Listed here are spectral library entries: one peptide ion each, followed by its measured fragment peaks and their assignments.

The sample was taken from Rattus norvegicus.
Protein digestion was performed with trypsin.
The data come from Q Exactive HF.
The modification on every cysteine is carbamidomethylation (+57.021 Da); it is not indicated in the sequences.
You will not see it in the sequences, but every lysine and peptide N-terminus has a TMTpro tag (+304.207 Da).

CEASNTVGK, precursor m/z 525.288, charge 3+
{1021.495, 2};
{967.446, 12} [b6];
{949.436, 29} [b6-H2O];
{939.451, 2} [a6];
{931.424, 4};
{923.421, 4};
{921.439, 2};
{906.432, 1};
{904.408, 1};
{866.398, 21} [b5];
{848.387, 4} [b5-H2O];
{838.404, 3} [a5];
{805.474, 1} [y5-NH3];
{803.367, 1};
{769.382, 2};
{752.356, 31} [b4];
{751.358, 1};
{734.346, 15} [b4-H2O];
{724.361, 5} [a4];
{708.456, 4} [y4];
{665.324, 45} [b3];
{664.321, 2};
{647.314, 3} [b3-H2O];
{637.329, 6} [a3];
{633.388, 1};
{619.319, 3};
{607.409, 22} [y3];
{594.287, 44} [b2];
{593.284, 2};
{566.292, 5} [a2];
{518.325, 1};
{510.758, 2};
{508.341, 100} [y2];
{507.338, 4};
{503.278, 2};
{465.244, 18} [b1];
{451.319, 11} [y1];
{437.250, 2} [a1];
{388.287, 3};
{374.236, 2};
{323.225, 3};
{322.240, 1};
{305.214, 7} [tag ion];
{303.130, 2} [SNT internal];
{286.103, 1};
{285.119, 5} [SNT-H2O internal];
{270.145, 2};
{269.160, 2};
{268.093, 3};
{258.106, 1};
{233.180, 3};
{230.170, 4};
{216.098, 4} [NT internal];
{202.082, 3} [SN internal];
{201.123, 1} [TV internal];
{199.071, 1};
{198.087, 6} [NT-H2O internal];
{188.103, 1} [NT-CO internal];
{184.071, 1} [SN-H2O internal];
{183.113, 1} [TV-H2O internal];
{173.128, 6} [TV-CO internal];
{171.076, 2};
{170.092, 2};
{156.077, 3};
{155.118, 3};
{153.066, 2};
{110.071, 4}
Conf.: 0.99

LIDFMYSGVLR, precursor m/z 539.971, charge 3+
{1087.520, 2} [y9];
{972.497, 4} [y8];
{924.518, 12} [b5];
{896.523, 3} [a5];
{836.487, 1};
{834.452, 3};
{825.428, 19} [y7];
{807.416, 1} [y7-H2O];
{793.477, 51} [b4];
{792.476, 2};
{765.482, 14} [a4];
{705.409, 2};
{694.388, 72} [y6];
{677.361, 3} [y6-NH3];
{676.378, 3} [y6-H2O];
{646.409, 100} [b3];
{645.406, 4};
{620.321, 7};
{576.365, 1};
{558.357, 2};
{548.409, 1};
{531.378, 11} [b2];
{531.325, 55} [y5];
{514.296, 2} [y5-NH3];
{513.316, 1} [y5-H2O];
{503.388, 1} [a2];
{475.320, 1};
{451.320, 3};
{444.293, 20} [y4];
{434.256, 1};
{427.267, 2} [y4-NH3];
{418.298, 28} [b1];
{407.192, 2} [YSGV internal];
{392.247, 1};
{390.303, 7} [a1];
{387.271, 2} [y3];
{379.197, 3};
{348.256, 6};
{314.171, 1};
{308.124, 2} [YSG internal];
{305.214, 6} [tag ion];
{290.113, 3} [YSG-H2O internal];
{288.203, 3} [y2];
{271.176, 9} [y2-NH3];
{267.116, 5};
{251.121, 2};
{251.103, 2} [YS internal];
{244.129, 6} [SGV internal];
{235.107, 3};
{233.180, 1};
{230.170, 3};
{229.118, 2} [ID internal];
{223.107, 3} [YS-CO internal];
{203.118, 2};
{175.119, 16} [y1];
{175.086, 2};
{159.092, 2};
{158.092, 3} [y1-NH3];
{156.113, 3};
{136.076, 49} [imm Y];
{120.081, 72} [imm F];
{119.049, 3};
{116.071, 2};
{115.087, 1}
Conf.: 0.99

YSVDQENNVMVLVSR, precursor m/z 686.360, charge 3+
{2344.348, 6};
{2231.261, 19};
{2203.266, 17};
{2084.193, 17};
{2071.133, 6};
{2058.327, 4};
{2046.138, 6};
{2027.170, 6};
{1924.060, 7};
{1904.058, 6};
{1900.191, 5};
{1900.043, 22};
{1751.852, 19};
{1577.933, 6};
{1464.854, 12};
{1456.813, 5};
{1372.904, 49};
{1353.661, 9} [b9];
{1348.738, 12};
{1336.641, 5} [b9-NH3];
{1304.714, 6};
{1269.729, 6};
{1261.708, 20};
{1255.595, 7} [b8 isotope];
{1254.597, 6} [b8];
{1246.776, 5};
{1237.565, 8} [b8-NH3];
{1216.776, 18};
{1212.765, 12};
{1209.786, 8};
{1160.611, 10} [y10];
{1155.644, 5};
{1146.678, 5};
{1143.587, 8} [y10-NH3];
{1140.548, 7} [b7];
{1139.566, 5};
{1133.690, 7};
{1089.660, 9};
{1035.660, 5};
{1031.567, 25} [y9];
{1026.506, 22} [b6];
{1014.538, 10} [y9-NH3];
{998.512, 5} [a6];
{942.591, 21};
{918.526, 12};
{917.523, 8} [y8];
{900.505, 5} [y8-NH3];
{897.463, 29} [b5];
{869.470, 5} [a5];
{813.466, 6};
{803.482, 28} [y7];
{786.430, 6};
{769.405, 69} [b4];
{751.396, 4} [b4-H2O];
{714.397, 6};
{704.412, 100} [y6];
{654.379, 51} [b3];
{636.369, 17} [b3-H2O];
{626.386, 13} [a3];
{573.372, 32} [y5];
{555.310, 48} [b2];
{537.299, 15} [b2-H2O];
{522.357, 7};
{475.319, 5};
{474.303, 23} [y4];
{468.278, 25} [b1];
{451.320, 34};
{440.283, 14} [a1];
{433.254, 6};
{418.299, 15};
{388.288, 7};
{376.253, 9};
{361.219, 11} [y3];
{348.257, 12};
{344.200, 5} [y6-NH3++];
{323.225, 37};
{305.215, 22} [tag ion];
{303.145, 10};
{288.203, 4};
{285.134, 6};
{262.151, 13} [y2];
{245.124, 6} [y2-NH3];
{244.093, 13} [DQ internal];
{241.082, 4};
{233.180, 10};
{232.177, 5};
{231.116, 7} [VM internal];
{230.170, 15};
{229.093, 5} [NN internal];
{226.082, 6};
{213.087, 5};
{203.121, 7} [VM-CO internal];
{185.165, 4};
{175.119, 19} [y1];
{159.092, 5};
{158.092, 5} [y1-NH3];
{156.077, 42};
{136.076, 13} [imm Y];
{120.081, 42};
{110.071, 55}
Conf.: 0.99

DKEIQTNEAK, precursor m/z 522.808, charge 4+
{1566.860, 6} [b8];
{1549.835, 2} [b8-NH3];
{1437.817, 9} [b7];
{1420.794, 3} [b7-NH3];
{1409.828, 1} [a7];
{1392.795, 1};
{1374.786, 2};
{1323.775, 9} [b6];
{1305.764, 12} [b6-H2O];
{1295.780, 2} [a6];
{1287.736, 1};
{1280.692, 1};
{1279.746, 3};
{1277.681, 2};
{1222.727, 41} [b5];
{1204.715, 2} [b5-H2O];
{1194.732, 8} [a5];
{1163.639, 1};
{1148.638, 2};
{1144.628, 2};
{1111.695, 5};
{1094.669, 69} [b4];
{1076.657, 5} [b4-H2O];
{1066.674, 18} [a4];
{1065.601, 5};
{1062.591, 5};
{1048.665, 4};
{1033.594, 1};
{981.585, 100} [b3];
{953.590, 11} [a3];
{951.559, 1};
{938.547, 3};
{937.545, 1};
{934.535, 4};
{933.534, 1};
{910.552, 2};
{906.539, 3};
{866.490, 3} [y5];
{852.542, 17} [b2];
{851.451, 1};
{849.462, 3} [y5-NH3];
{831.451, 1};
{825.462, 4};
{824.548, 2} [a2];
{824.460, 2};
{821.450, 5};
{820.448, 2};
{795.464, 2};
{793.456, 1};
{765.442, 5} [y4];
{748.414, 3} [y4-NH3];
{710.408, 1} [b7-H2O++];
{703.868, 1};
{651.399, 11} [y3];
{633.389, 4} [y3-H2O];
{490.795, 10};
{476.798, 1};
{451.319, 49} [y1];
{450.316, 3};
{426.273, 2};
{420.241, 5} [b1];
{388.288, 4};
{345.140, 2} [TNE internal];
{328.114, 3};
{327.129, 1} [TNE-H2O internal];
{323.225, 3};
{309.118, 1};
{305.214, 6} [tag ion];
{282.105, 1};
{264.097, 1};
{261.682, 1} [y2++];
{244.093, 3} [NE internal];
{242.150, 1} [IQ internal];
{233.180, 2};
{232.177, 1};
{230.170, 4};
{226.163, 1} [y1++];
{226.082, 3} [NE-H2O internal];
{216.098, 5} [TN internal];
{213.087, 2};
{212.103, 2};
{199.071, 2};
{198.087, 1} [TN-H2O internal];
{197.128, 1};
{195.076, 1};
{194.647, 2};
{185.092, 1};
{185.055, 1};
{171.076, 1};
{167.081, 1};
{155.081, 2};
{110.071, 2}
Conf.: 0.99

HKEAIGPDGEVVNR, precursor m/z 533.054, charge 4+
{1905.995, 1};
{1642.902, 3} [b10];
{1614.906, 1} [a10];
{1597.896, 5};
{1532.929, 2};
{1513.861, 4} [b9];
{1456.842, 4} [b8];
{1440.782, 6};
{1437.766, 6};
{1375.802, 3};
{1282.660, 2};
{1244.760, 25} [b6];
{1236.699, 2};
{1211.584, 2};
{1200.772, 1};
{1187.739, 23} [b5];
{1165.667, 3};
{1159.744, 15} [a5];
{1141.733, 2};
{1094.626, 2};
{1087.634, 4};
{1084.626, 4};
{1074.655, 100} [b4];
{1056.645, 3} [b4-H2O];
{1055.543, 3} [y10];
{1046.660, 18} [a4];
{1029.612, 5};
{1028.649, 2};
{1026.602, 3};
{1020.643, 2};
{1003.618, 80} [b3];
{1002.618, 4};
{999.609, 1};
{975.622, 14} [a3];
{942.463, 30} [y9];
{924.448, 7} [y9-H2O];
{918.533, 3};
{916.528, 4};
{914.520, 6};
{913.518, 2};
{886.522, 2};
{885.442, 28} [y8];
{874.575, 22} [b2];
{867.431, 4} [y8-H2O];
{852.542, 2};
{846.580, 11} [a2];
{845.490, 5};
{843.483, 4};
{815.487, 1};
{798.375, 3};
{788.389, 39} [y7];
{771.367, 2} [y7-NH3];
{770.379, 4} [y7-H2O];
{673.363, 44} [y6];
{656.330, 1} [y6-NH3];
{655.354, 2} [y6-H2O];
{633.389, 2} [KEA internal];
{616.341, 7} [y5];
{562.352, 3} [KE internal];
{548.372, 3};
{487.299, 21} [y4];
{459.300, 2};
{456.172, 1};
{451.320, 4};
{442.273, 8} [b1];
{440.283, 7};
{438.162, 1};
{414.278, 2} [a1];
{405.314, 2};
{399.151, 3} [PDGE internal];
{388.288, 12};
{388.230, 16} [y3];
{381.140, 2};
{371.203, 2} [y3-NH3];
{353.146, 2};
{348.256, 1};
{327.130, 1} [GPDG internal];
{323.225, 8};
{305.214, 13} [tag ion];
{302.098, 2} [DGE internal];
{289.162, 6} [y2];
{286.140, 2} [GEV internal];
{283.103, 2};
{272.135, 5} [y2-NH3];
{270.108, 8} [GPD internal];
{255.109, 3};
{233.180, 2};
{232.177, 2};
{230.170, 3};
{221.640, 20} [b1++];
{221.084, 2};
{213.087, 6} [PD internal];
{207.643, 14};
{194.647, 3};
{187.071, 2} [GE internal];
{185.092, 3} [PD-CO internal];
{175.119, 9} [y1];
{173.128, 2};
{155.081, 4} [GP internal];
{110.071, 11} [imm H]
Conf.: 0.99

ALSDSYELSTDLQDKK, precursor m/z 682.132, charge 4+
{1889.143, 4};
{1885.118, 8};
{1542.899, 15} [y8];
{1506.879, 5};
{1455.866, 6} [y7];
{1382.765, 12};
{1370.686, 6};
{1362.781, 89};
{1345.765, 4};
{1298.736, 4};
{1295.729, 5};
{1241.644, 5};
{1239.791, 12} [y5];
{1232.645, 7};
{1206.659, 71};
{1202.647, 50};
{1194.683, 6};
{1188.639, 8};
{1185.627, 13};
{1130.610, 6};
{1126.708, 12} [y4];
{1108.692, 4} [y4-H2O];
{1081.665, 7};
{1078.654, 4};
{1070.533, 28} [b7];
{1042.539, 5} [a7];
{1028.535, 5};
{998.649, 12} [y3];
{976.548, 5};
{945.491, 5};
{941.490, 19} [b6];
{923.477, 13} [b6-H2O];
{913.493, 8} [a6];
{883.622, 10} [y2];
{859.512, 5};
{845.507, 8};
{840.521, 6};
{838.514, 4};
{830.463, 100};
{829.460, 44};
{828.455, 15};
{813.438, 4};
{809.399, 7};
{807.397, 6};
{786.432, 5};
{778.427, 59} [b5];
{760.416, 44} [b5-H2O];
{750.433, 5} [a5];
{725.494, 7};
{723.486, 5};
{717.442, 7};
{691.395, 41} [b4];
{677.912, 5} [y6++];
{677.376, 5};
{654.408, 5};
{631.381, 4};
{604.363, 6};
{576.368, 10} [b3];
{569.315, 33};
{568.313, 14};
{567.310, 4};
{565.365, 4};
{564.404, 10};
{548.373, 6} [a3];
{548.336, 6};
{533.326, 43};
{519.308, 5};
{489.336, 20} [b2];
{452.283, 6};
{451.320, 47} [y1];
{442.273, 5};
{440.283, 9};
{434.257, 6};
{433.274, 4};
{418.298, 11};
{390.304, 5};
{388.288, 12};
{376.252, 19} [b1];
{348.257, 9} [a1];
{325.187, 6};
{323.225, 36};
{305.214, 30} [tag ion];
{293.113, 6};
{267.110, 4};
{233.180, 14};
{232.177, 7};
{230.170, 19};
{223.108, 5};
{201.123, 5};
{183.149, 4};
{179.170, 4};
{175.119, 32};
{171.076, 4};
{159.092, 4};
{158.092, 4};
{136.076, 93} [imm Y];
{120.081, 34};
{119.049, 4};
{116.071, 4};
{110.071, 67}
Conf.: 0.99